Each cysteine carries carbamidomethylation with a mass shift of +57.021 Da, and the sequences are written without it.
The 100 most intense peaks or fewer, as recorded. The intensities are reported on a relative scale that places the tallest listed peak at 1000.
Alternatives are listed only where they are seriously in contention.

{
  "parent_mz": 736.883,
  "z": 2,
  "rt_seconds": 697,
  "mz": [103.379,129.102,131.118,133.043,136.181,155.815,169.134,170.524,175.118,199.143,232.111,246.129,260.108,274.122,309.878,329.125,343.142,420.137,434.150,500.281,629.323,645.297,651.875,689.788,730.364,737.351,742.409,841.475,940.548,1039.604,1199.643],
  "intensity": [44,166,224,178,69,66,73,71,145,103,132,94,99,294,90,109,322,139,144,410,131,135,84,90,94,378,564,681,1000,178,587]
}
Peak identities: {"940.548": "y8", "841.475": "y7", "1199.643": "y10", "742.409": "y6", "500.281": "y4", "274.122": "b2", "133.043": "imm. C(cam)", "1039.604": "y9", "175.118": "y1", "434.150": "b3", "420.137": "int. CCV", "232.111": "int. CV-CO", "629.323": "y5", "199.143": "int. VV", "260.108": "int. CV", "246.129": "a2"}
Match: LCCVVVLEPVER (near certain)
Modified residues: only the fixed ones | Molecular formula: C63H109N17O19S2 | Explained intensity: 71% | Backbone bonds with an ion: 8 of 11

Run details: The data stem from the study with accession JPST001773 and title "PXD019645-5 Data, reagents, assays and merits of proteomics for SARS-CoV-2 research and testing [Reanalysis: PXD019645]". Cleavage enzyme: trypsin. The mass spectrometer was Orbitrap Fusion Lumos.